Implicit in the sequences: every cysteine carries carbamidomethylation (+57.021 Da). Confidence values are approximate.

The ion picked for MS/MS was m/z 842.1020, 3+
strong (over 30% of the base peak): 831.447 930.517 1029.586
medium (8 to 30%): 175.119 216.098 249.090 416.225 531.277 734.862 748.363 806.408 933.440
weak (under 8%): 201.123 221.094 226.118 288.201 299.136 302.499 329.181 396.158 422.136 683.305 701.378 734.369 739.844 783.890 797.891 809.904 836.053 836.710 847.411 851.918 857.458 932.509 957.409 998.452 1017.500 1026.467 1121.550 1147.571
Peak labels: 175.119 [y_1], 201.123 [internal-VT], 216.098 [internal-TN], 221.094 [a_2], 226.118 [internal-PQ], 249.090 [b_2], 329.181 [internal-TNI], 396.158 [b_3], 416.225 [y_7 2+], 683.305 [b_12-NH3 2+], 739.844 [b_13-NH3 2+], 748.363 [b_13 2+], 797.891 [b_14 2+], 831.447 [y_7], 930.517 [y_8], 1029.586 [y_9]
Ranked matches: {"M[Oxidation]TFGEDKDKVTNIVVPQLNGFR": "probable, 90%"}
Formula: C111H178N30O35S
Calculated mass: 2523.2792 Da
Error: +2.0 ppm
Intensity explained: 64%
Bonds covered: 6 of 21
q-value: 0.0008
Organism: Nasonia vitripennis
Observed mass: 2523.284 Da

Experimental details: The sample is from Nasonia vitripennis. The digest was prepared with trypsin. The peptides were measured on Q Exactive HF.